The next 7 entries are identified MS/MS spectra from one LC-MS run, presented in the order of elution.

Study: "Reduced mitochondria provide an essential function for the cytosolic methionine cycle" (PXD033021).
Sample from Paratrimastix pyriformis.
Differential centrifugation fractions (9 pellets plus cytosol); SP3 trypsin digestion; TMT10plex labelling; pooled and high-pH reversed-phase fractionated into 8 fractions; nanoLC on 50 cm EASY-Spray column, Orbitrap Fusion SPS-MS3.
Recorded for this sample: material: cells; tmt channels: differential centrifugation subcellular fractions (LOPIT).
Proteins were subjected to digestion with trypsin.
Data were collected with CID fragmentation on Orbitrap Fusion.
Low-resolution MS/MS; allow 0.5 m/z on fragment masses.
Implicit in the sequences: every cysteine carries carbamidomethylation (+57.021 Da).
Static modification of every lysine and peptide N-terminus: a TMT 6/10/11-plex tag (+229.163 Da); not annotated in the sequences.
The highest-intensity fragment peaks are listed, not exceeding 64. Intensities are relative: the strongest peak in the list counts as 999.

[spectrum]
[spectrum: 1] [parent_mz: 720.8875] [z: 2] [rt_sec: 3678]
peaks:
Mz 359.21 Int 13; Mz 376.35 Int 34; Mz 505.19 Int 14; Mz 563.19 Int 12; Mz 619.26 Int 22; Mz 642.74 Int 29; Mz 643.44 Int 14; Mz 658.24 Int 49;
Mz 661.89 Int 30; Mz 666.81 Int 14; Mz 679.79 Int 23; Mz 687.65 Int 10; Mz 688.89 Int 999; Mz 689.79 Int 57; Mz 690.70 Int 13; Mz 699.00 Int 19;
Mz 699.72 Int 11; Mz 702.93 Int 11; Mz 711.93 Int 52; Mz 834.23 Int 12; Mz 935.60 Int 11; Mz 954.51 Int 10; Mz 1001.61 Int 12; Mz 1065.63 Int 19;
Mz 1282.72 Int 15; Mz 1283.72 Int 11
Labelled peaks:
711.93,precursor-H2O^2
376.35,y1
Proposed peptide: EM(+15.99)TDTLEK
Reliability: 90%
Lower-ranked matches: none

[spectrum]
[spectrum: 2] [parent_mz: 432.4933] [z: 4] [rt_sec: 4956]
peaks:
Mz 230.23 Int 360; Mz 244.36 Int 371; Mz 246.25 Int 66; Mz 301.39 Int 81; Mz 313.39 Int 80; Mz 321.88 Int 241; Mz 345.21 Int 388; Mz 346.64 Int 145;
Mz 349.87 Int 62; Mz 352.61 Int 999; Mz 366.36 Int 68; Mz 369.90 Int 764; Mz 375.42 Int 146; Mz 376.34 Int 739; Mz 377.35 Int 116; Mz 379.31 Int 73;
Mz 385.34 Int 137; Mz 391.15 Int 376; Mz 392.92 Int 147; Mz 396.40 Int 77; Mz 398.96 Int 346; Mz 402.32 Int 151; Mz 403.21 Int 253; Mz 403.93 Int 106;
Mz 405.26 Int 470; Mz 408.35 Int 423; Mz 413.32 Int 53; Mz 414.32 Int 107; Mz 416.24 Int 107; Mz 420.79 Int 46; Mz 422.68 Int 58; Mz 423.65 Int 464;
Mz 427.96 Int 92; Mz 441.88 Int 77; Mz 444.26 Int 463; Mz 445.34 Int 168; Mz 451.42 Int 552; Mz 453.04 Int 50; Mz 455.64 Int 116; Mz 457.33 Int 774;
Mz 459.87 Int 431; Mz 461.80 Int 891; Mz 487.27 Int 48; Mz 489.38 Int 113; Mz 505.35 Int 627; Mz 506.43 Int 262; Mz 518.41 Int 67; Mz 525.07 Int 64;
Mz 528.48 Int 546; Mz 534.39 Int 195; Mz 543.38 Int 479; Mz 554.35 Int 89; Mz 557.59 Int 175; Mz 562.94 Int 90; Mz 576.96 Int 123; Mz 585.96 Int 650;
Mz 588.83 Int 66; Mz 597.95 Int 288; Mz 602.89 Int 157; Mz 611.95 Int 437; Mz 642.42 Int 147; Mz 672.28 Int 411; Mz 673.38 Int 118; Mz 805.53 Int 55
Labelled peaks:
352.61,y6^3
461.80,b6^2 or y9^3
376.34,y1
585.96,y7^2
505.35,y2
528.48,y6^2
543.38,b7^2
405.26,b5^2
444.26,b2
611.95,b8^2
459.87,y5^2
345.21,b1
391.15,y7^3
506.43,y2 iso1
403.21,y4^2
321.88,y3^2
534.39,b7-H2O^2
445.34,b2 iso1
602.89,b8-H2O^2
642.42,y3
576.96,y7-H2O^2
377.35,y1 iso1
416.24,a2
396.40,b5-H2O^2
805.53,y4
487.27,y2-H2O
Proposed peptide: DVLDHLYHEK
Reliability: 99%
Lower-ranked matches: none

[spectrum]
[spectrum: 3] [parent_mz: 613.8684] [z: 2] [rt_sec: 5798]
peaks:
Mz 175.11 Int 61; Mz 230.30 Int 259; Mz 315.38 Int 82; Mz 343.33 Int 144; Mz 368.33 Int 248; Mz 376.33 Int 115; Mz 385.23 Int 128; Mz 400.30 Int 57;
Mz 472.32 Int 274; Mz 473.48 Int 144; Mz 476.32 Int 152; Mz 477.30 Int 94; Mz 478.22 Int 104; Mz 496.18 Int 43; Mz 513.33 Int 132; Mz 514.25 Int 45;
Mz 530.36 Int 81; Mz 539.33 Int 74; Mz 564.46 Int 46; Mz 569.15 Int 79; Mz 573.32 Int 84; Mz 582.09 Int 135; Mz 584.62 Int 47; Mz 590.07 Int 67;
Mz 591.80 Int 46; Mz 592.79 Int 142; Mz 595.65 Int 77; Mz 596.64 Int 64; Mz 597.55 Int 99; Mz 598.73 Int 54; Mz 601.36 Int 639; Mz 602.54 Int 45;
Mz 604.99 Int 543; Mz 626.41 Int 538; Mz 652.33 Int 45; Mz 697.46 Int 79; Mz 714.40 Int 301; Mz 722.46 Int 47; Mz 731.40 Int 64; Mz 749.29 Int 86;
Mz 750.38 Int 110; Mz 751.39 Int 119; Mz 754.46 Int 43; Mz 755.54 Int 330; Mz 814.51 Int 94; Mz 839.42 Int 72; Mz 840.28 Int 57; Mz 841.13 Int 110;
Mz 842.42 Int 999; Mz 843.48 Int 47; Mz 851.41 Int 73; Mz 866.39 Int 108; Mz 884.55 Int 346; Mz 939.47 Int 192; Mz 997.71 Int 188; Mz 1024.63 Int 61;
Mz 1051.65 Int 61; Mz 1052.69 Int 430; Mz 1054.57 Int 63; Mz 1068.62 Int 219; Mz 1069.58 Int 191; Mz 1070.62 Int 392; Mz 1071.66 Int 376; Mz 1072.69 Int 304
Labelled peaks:
842.42,b5
601.36,b3
604.99,precursor-H2O^2
626.41,y5
1052.69,b7
884.55,y7
755.54,y6
714.40,b4
472.32,b2
368.33,y3-NH3
939.47,b6
343.33,b1
513.33,y4
385.23,y3
866.39,y7-H2O
814.51,a5
573.32,a3
315.38,a1
697.46,b4-NH3
175.11,y1
1024.63,a7
843.48,b5 iso1
514.25,y4 iso1
602.54,b3 iso1
Proposed peptide: LEELQPLR
Reliability: 99%
Lower-ranked matches: none

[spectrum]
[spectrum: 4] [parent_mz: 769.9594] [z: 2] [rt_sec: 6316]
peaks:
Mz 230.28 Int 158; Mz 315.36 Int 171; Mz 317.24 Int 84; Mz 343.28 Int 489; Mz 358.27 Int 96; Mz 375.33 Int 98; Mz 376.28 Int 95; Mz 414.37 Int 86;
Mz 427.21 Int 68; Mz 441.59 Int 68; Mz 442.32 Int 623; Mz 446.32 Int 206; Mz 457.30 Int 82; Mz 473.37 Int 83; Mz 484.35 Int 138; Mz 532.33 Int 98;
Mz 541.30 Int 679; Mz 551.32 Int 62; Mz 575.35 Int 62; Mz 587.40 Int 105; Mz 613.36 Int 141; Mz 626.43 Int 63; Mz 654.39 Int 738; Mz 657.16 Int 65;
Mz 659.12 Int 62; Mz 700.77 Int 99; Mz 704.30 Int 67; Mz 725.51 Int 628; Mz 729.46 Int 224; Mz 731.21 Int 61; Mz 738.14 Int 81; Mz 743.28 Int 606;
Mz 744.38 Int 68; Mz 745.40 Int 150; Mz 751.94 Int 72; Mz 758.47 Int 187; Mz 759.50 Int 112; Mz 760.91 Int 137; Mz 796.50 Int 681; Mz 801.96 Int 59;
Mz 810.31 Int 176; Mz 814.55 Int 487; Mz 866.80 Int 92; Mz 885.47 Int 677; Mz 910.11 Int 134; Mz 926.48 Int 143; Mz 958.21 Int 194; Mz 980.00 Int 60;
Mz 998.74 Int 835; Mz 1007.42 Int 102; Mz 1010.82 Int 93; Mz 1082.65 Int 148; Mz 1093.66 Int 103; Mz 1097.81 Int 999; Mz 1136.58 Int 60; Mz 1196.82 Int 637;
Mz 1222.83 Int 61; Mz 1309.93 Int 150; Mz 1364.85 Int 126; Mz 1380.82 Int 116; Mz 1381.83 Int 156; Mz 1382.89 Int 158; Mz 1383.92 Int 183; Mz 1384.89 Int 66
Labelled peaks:
1097.81,y11
998.74,y10
654.39,b4
796.50,b6
541.30,b3
885.47,y9
1196.82,y12
725.51,b5
442.32,b2
743.28,y7
343.28,b1
814.55,y8
446.32,y4
315.36,a1
760.91,precursor-H2O^2
1364.85,b12
1093.66,b9
414.37,a2
317.24,y3
744.38,y7 iso1
626.43,a4
575.35,y5
1222.83,b10
Proposed peptide: LVVIAAPAEEAAR
Reliability: 99%
Lower-ranked matches: none

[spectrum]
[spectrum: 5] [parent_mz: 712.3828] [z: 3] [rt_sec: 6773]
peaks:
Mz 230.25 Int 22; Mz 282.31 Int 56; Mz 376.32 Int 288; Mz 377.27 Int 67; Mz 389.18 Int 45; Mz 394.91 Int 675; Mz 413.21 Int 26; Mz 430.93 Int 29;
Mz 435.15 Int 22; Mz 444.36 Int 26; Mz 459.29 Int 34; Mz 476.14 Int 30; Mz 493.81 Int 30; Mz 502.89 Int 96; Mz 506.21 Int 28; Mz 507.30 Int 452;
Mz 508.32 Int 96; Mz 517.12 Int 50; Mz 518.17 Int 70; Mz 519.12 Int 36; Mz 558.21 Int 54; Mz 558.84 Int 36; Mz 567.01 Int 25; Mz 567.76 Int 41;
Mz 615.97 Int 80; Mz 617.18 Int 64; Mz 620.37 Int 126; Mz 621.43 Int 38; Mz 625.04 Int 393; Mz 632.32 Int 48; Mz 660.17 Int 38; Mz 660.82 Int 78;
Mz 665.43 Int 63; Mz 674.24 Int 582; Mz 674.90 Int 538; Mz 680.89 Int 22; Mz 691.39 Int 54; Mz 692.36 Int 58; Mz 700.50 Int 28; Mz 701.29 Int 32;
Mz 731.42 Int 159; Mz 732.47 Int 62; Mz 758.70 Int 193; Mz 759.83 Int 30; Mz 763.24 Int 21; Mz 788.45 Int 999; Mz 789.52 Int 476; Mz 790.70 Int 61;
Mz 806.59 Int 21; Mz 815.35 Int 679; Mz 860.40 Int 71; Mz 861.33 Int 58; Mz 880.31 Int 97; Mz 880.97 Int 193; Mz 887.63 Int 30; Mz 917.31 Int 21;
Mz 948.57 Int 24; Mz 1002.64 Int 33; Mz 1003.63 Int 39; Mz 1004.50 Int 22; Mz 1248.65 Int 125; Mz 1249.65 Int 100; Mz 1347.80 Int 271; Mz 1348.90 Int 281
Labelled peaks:
788.45,y5
815.35,b14^2
394.91,y5^2
674.24,b11^2
789.52,y5 iso1
507.30,y2
625.04,b10^2
376.32,y1
1348.90,b11 iso1
1347.80,b11
758.70,b13^2
731.42,b5
620.37,y3
1248.65,b10
1249.65,b10 iso1
880.31,b15^2
508.32,y2 iso1
502.89,b8^2
615.97,b10-H2O^2
860.40,b6
377.27,y1 iso1
665.43,b11-H2O^2
732.47,b5 iso1
691.39,y4
632.32,b4
621.43,y3 iso1
1002.64,y7
493.81,b8-H2O^2
887.63,y6
444.36,y6^2
Proposed peptide: TSVDVEGSEDVPALMK
Reliability: 99%
Lower-ranked matches: none

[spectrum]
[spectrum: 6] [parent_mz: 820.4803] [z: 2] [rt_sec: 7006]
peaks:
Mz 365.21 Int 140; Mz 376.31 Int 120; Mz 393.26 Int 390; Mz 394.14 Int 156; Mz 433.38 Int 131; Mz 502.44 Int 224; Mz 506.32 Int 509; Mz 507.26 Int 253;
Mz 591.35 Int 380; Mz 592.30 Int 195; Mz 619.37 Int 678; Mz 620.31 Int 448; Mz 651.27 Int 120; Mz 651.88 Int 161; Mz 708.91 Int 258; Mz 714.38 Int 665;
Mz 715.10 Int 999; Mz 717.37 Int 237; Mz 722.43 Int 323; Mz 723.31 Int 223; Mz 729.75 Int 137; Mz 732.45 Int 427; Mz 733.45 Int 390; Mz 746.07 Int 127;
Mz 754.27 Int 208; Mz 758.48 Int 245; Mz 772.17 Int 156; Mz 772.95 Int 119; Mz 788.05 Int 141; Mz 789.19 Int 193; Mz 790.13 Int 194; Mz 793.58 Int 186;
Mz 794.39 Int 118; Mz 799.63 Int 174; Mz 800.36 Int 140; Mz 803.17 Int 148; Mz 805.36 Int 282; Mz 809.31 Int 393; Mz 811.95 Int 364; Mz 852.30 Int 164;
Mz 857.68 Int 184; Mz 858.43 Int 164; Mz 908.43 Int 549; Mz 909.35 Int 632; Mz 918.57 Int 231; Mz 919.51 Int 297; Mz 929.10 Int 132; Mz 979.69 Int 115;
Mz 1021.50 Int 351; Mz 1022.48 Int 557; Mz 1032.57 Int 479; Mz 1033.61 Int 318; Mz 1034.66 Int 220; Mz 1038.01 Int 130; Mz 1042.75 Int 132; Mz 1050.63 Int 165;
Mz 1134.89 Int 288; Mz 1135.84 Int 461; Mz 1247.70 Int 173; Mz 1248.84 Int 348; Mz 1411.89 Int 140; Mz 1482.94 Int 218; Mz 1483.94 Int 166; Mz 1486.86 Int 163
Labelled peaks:
619.37,b3
714.38,b4-H2O
908.43,y7
506.32,b2
732.45,b4
393.26,b1
591.35,y4 or a3
811.95,precursor-H2O^2
1021.50,y8
722.43,y5
918.57,b6
502.44,y8-H2O^2
1247.70,y10
365.21,a1
433.38,y2
376.31,y1
Proposed peptide: YIIIGEMGTGK
Reliability: 99%
Lower-ranked matches: none

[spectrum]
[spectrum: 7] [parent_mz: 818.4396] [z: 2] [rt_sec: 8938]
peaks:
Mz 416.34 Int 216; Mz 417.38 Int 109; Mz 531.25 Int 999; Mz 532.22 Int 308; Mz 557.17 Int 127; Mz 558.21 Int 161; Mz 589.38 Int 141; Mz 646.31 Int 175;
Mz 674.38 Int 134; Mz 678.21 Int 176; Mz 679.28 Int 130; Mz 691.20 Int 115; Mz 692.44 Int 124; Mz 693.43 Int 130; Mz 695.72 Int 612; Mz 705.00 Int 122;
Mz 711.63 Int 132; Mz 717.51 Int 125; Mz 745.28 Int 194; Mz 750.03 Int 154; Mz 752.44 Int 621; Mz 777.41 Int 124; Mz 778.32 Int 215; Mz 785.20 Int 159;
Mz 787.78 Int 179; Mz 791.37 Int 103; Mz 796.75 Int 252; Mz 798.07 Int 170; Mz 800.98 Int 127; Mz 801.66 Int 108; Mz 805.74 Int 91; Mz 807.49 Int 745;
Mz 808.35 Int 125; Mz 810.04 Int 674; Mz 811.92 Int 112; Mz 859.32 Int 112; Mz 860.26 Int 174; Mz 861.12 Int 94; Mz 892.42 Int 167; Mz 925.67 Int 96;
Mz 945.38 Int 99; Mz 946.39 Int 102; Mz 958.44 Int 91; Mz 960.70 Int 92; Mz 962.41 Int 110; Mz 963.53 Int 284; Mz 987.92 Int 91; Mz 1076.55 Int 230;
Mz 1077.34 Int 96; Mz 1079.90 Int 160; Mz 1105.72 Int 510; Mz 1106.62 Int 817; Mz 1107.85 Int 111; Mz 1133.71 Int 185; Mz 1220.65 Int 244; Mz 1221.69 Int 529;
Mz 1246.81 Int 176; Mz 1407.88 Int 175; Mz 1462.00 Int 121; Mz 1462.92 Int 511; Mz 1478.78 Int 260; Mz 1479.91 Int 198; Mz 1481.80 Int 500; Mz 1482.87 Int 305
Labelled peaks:
531.25,b2
1105.72,y10
532.22,b2 iso1
1220.65,y11
416.34,b1
745.28,y7
678.21,b3
674.38,y6
777.41,b4
859.32,y8
962.41,b6
945.38,b6-NH3
958.44,y9
Proposed peptide: WDFVNALGLTDR
Reliability: 99%
Lower-ranked matches: none